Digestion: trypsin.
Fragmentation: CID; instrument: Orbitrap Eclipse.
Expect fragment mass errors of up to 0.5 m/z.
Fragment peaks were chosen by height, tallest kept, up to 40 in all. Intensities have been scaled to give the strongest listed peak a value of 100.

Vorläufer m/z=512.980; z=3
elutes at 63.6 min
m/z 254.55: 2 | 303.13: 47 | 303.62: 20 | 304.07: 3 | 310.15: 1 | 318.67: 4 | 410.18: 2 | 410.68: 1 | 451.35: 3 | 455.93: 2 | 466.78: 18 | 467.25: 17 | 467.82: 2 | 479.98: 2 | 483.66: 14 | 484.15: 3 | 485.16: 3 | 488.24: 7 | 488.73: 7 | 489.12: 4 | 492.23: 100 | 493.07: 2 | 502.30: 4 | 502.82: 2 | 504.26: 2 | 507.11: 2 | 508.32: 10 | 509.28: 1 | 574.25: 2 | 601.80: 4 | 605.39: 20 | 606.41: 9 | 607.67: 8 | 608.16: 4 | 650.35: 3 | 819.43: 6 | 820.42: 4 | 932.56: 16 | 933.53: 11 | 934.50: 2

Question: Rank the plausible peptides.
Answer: (+304.21)-IAGTDGLPGK(+304.21)
Confidence: 99%

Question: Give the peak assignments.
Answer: y(1)+ = 451.35, y(2)+ = 508.32, y(3)+ = 605.39, y(3)++ = 303.13, b(6)+ = 819.43, b(7)+ = 932.56, b(7)++ = 466.78, y(2)+ isotope = 509.28, y(3)+ isotope = 606.41, b(7)+ isotope = 933.53

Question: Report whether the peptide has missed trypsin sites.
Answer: It has none.

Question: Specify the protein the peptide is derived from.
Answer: Peptidase S45, penicillin amidase (KY5_0653c, A0A291Q1Q8), residues 563 to 572.

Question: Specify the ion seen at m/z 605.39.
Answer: The identity of the m/z 605.39 peak is y(3)+: the last 3 residues (PGK), charge 1+.